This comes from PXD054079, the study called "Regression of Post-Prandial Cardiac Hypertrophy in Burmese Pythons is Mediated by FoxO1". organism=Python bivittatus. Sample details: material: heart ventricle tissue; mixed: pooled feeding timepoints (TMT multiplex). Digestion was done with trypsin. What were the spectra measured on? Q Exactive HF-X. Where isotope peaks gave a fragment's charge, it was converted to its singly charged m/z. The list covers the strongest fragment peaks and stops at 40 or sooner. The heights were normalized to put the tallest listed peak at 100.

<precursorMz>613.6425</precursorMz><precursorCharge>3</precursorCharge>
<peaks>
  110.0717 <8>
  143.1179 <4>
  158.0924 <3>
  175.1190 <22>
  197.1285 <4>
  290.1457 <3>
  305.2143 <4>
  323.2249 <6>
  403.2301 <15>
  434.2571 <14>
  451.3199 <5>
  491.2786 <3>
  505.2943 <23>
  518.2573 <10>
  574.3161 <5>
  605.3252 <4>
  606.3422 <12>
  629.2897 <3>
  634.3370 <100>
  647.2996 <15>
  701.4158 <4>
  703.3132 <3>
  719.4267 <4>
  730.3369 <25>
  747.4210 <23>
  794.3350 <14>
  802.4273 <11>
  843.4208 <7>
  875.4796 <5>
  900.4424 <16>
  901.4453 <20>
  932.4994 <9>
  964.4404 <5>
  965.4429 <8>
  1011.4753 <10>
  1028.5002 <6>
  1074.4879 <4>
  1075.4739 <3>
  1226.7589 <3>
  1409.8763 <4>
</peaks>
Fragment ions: 158.0924 y1-NH3, 175.1190 y1, 290.1457 y2, 305.2143 tag ion, 403.2301 y3, 434.2571 b1, 505.2943 b2, 518.2573 y4, 606.3422 a3, 629.2897 y5-H2O, 634.3370 b3, 647.2996 y5, 719.4267 a4, 730.3369 y6-CH4SO, 747.4210 b4, 794.3350 y6, 843.4208 y7-CH4SO, 875.4796 b5, 900.4424 y8-CH4SO, 932.4994 b6, 964.4404 y8, 1028.5002 y9-CH4SO, 1074.4879 y9-H2O, 1075.4739 y9-NH3
Candidates, best first:
1. (tmtpro)-EAEIQGLM(ox)EDLDR: 0.99
Modifications: a TMTpro tag on the N-terminus and oxidation on M8 | Molecular formula: C70[13C]7H128N18[15N]2O29S | Mass error: +0.2 ppm | Bond coverage: 12 of 12 | From protein: Protein S100 (S100A6, A0A9F2NIU9)